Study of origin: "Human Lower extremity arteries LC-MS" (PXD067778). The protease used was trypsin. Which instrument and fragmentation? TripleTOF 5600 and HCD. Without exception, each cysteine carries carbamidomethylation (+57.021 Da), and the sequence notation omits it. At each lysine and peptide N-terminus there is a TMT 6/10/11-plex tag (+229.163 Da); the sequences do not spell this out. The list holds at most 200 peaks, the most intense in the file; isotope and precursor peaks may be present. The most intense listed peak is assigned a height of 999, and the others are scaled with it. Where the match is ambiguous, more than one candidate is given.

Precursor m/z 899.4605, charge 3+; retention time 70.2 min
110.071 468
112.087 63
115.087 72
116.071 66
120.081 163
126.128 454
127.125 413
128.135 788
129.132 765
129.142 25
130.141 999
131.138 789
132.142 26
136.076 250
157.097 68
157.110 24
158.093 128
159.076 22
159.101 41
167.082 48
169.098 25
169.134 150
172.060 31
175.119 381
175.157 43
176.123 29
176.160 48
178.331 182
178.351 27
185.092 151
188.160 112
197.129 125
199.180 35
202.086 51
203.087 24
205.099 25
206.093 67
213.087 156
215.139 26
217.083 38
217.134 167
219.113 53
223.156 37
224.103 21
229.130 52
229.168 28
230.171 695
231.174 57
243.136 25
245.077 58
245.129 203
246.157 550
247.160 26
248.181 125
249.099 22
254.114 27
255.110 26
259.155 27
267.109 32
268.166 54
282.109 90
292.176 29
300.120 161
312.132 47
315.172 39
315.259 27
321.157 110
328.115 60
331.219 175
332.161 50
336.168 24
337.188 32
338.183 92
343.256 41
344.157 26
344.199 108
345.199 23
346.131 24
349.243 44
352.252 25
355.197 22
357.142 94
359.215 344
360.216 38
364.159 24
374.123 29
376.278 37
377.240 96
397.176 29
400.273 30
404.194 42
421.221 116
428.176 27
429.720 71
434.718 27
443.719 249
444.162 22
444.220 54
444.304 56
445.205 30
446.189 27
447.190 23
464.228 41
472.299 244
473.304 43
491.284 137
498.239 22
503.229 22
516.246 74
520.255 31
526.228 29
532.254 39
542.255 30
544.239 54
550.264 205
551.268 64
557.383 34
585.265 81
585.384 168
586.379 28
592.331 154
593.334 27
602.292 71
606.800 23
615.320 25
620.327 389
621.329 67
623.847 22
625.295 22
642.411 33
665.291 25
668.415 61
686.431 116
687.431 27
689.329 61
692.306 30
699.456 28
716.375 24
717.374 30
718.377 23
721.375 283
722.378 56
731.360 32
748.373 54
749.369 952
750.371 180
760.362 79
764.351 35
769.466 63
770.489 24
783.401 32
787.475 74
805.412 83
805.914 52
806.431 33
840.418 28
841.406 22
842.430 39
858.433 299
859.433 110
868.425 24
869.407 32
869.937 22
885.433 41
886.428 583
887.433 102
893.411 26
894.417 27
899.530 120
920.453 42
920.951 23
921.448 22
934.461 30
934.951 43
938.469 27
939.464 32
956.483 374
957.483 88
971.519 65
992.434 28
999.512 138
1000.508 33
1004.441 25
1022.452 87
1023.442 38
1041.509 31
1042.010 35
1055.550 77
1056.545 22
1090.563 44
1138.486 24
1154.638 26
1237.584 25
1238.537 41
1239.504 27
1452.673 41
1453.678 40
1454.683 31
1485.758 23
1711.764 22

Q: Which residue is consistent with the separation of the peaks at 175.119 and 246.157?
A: Here the gap is 71.038, a match for alanine (A) with its residue mass of 71.037.

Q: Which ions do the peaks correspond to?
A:
  175.12 y_1
  246.16 y_2
  602.29 y_6
  689.33 y_7
  760.36 y_8
  956.48 y_10
  1055.55 y_11
  377.24 b_1
  491.28 b_2
  620.33 b_3
  749.37 b_4
  886.43 b_5
  443.72 b_5(2+)
  999.51 b_6
  157.11 y_1-H2O
  158.09 y_1-NH3
  229.13 y_2-NH3
  344.16 y_3-NH3
  585.27 y_6-NH3
  938.47 y_10-H2O
  939.46 y_10-NH3
  840.42 y_17-H2O(2+)
  731.36 b_4-H2O
  868.43 b_5-H2O
  869.41 b_5-NH3
  349.24 a_1
  592.33 a_3
  721.38 a_4
  858.43 a_5
  971.52 a_6
  157.10 SP-CO internal
  159.08 AS internal
  167.08 SP-H2O internal
  169.13 VP-CO internal
  185.09 SP internal
  197.13 VP internal
  213.09 PD internal
  217.13 PF-CO internal
  245.13 PF internal
  249.10 EH-H2O internal
  267.11 EH internal
  268.17 PVA internal
  282.11 PDS-H2O internal
  300.12 PDS internal
  332.16 SPF internal
  344.20 PFV internal
  355.20 PVAS internal
  357.14 PSGD internal
  397.18 PDSP internal
  428.18 PSGDA internal
  447.19 DSPF internal
  544.24 PDSPF internal
  110.07 imm. H
  112.09 imm. R-NH3
  120.08 imm. F
  230.17 whole tag
  126.13 reporter
  127.13 reporter
  128.14 reporter
  129.13 reporter
  129.14 reporter
  130.14 reporter
  131.14 reporter
  132.14 reporter isotope
  176.12 y_1 isotope
  231.17 whole tag isotope
  247.16 y_2 isotope
  444.22 b_5(2+) isotope
  593.33 a_3 isotope
  621.33 b_3 isotope
  722.38 a_4 isotope
  750.37 b_4 isotope
  859.43 a_5 isotope
  887.43 b_5 isotope
  957.48 y_10 isotope
  1000.51 b_6 isotope
  1056.55 y_11 isotope

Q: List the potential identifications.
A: FNEEHIPDSPFVVPVASPSGDAR (confidence 0.99)